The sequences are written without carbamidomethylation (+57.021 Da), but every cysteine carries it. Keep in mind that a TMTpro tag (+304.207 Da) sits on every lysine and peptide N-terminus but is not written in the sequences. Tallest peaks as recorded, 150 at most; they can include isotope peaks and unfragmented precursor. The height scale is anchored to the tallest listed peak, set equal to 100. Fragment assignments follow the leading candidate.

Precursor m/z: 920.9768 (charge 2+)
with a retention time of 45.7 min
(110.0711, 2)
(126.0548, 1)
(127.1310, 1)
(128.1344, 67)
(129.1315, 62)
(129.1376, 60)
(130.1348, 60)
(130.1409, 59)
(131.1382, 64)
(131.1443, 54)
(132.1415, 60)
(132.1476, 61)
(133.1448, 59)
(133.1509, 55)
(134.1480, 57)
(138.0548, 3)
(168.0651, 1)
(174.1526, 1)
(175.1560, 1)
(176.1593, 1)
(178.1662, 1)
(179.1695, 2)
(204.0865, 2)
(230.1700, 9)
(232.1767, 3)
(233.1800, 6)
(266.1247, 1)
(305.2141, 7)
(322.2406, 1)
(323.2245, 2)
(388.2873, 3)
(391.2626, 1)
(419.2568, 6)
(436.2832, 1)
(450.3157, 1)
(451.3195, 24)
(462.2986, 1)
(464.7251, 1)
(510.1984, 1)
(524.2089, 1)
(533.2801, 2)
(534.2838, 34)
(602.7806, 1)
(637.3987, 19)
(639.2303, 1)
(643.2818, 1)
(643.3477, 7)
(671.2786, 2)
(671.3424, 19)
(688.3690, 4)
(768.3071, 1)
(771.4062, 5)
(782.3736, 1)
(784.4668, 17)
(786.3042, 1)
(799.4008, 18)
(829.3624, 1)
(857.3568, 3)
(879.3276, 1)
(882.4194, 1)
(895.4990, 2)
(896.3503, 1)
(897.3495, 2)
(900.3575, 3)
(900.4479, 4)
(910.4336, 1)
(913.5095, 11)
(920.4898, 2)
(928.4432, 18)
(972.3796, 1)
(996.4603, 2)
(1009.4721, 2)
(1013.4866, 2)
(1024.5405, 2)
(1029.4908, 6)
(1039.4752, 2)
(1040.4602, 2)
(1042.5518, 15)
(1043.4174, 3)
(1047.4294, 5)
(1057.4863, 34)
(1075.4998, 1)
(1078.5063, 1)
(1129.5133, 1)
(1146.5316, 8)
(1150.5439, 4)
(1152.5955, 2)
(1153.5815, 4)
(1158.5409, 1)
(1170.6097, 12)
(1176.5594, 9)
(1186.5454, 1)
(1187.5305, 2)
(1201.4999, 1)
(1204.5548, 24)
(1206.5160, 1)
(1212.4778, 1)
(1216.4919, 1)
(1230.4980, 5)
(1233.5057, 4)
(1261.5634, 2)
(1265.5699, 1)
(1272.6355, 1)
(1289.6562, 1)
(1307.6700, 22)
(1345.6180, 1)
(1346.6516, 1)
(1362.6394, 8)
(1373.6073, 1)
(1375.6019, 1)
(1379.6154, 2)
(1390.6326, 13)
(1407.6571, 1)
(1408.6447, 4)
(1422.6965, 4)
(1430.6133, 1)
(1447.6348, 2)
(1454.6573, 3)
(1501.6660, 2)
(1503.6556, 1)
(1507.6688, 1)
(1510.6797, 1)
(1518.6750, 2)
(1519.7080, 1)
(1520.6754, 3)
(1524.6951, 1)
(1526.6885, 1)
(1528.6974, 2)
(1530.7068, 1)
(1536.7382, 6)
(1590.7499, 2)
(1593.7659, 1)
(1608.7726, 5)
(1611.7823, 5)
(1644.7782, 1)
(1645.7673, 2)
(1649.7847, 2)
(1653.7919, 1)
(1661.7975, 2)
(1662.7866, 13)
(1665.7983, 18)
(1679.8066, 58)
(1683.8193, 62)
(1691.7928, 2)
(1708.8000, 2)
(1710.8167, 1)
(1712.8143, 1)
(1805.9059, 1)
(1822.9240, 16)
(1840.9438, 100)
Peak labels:
m/z 110.0711: H immonium
m/z 127.1310: reporter ion
m/z 128.1344: reporter ion
m/z 129.1315: reporter ion
m/z 129.1376: reporter ion
m/z 130.1348: reporter ion
m/z 130.1409: reporter ion
m/z 131.1382: reporter ion
m/z 131.1443: reporter ion
m/z 132.1415: reporter ion
m/z 132.1476: reporter ion
m/z 133.1448: reporter ion
m/z 133.1509: reporter ion
m/z 134.1480: reporter ion
m/z 266.1247: internal HQ
m/z 305.2141: cleaved tag
m/z 391.2626: a1+
m/z 419.2568: b1+
m/z 451.3195: y1+
m/z 464.7251: b5++
m/z 524.2089: internal HQEE
m/z 534.2838: b2+
m/z 602.7806: b7++
m/z 637.3987: y2+
m/z 643.3477: a3+
m/z 671.3424: b3+
m/z 771.4062: a4+
m/z 782.3736: b4-NH3+
m/z 784.4668: y3+
m/z 799.4008: b4+
m/z 895.4990: y4-H2O+
m/z 900.4479: a5+
m/z 910.4336: b5-H2O+
m/z 913.5095: y4+
m/z 928.4432: b5+
m/z 1024.5405: y5-H2O+
m/z 1029.4908: a6+
m/z 1039.4752: b6-H2O+
m/z 1040.4602: b6-NH3+
m/z 1042.5518: y5+
m/z 1057.4863: b6+
m/z 1152.5955: y6-H2O+
m/z 1153.5815: y6-NH3+
m/z 1170.6097: y6+
m/z 1176.5594: a7+
m/z 1186.5454: b7-H2O+
m/z 1187.5305: b7-NH3+
m/z 1204.5548: b7+
m/z 1289.6562: y7-H2O+
m/z 1307.6700: y7+
m/z 1362.6394: a8+
m/z 1373.6073: b8-NH3+
m/z 1390.6326: b8+
m/z 1422.6965: y8+
m/z 1840.9438: precursor+
Top candidate: NDHQEEFWK
Confidence in the match: near certain
PTMs: only the fixed ones
Molecular formula: C71[13C]14H123N17[15N]4O24
Theoretical neutral mass: 1839.9401 Da
Precursor error: -0.6 ppm
Matched intensity: 77%
Protein: Aminopeptidase B (Rnpep, O09175)
Position in protein: 582-590
Taxon: Rattus norvegicus
Measured neutral mass: 1839.939 Da

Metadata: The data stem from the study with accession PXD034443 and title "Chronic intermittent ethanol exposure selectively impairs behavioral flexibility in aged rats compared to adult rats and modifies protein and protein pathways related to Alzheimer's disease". Source organism: Rattus norvegicus. Young adult (8 weeks) and aged (70 weeks) rats received ethanol or water by gavage every other day ten times, then were tested for spatial memory and behavioral flexibility. Hippocampal proteomes and phosphoproteomes were compared between ethanol- and water-treated rats within each age group using TMTpro multiplexing, with one plex per age group fractionated into many runs. Recorded for this sample: material: hippocampus; time: aged (70 weeks old at start); tmt mix: ethanol gavage and water gavage rats; fraction: 18. Cleaved with trypsin. Mass spectrometer: Q Exactive HF.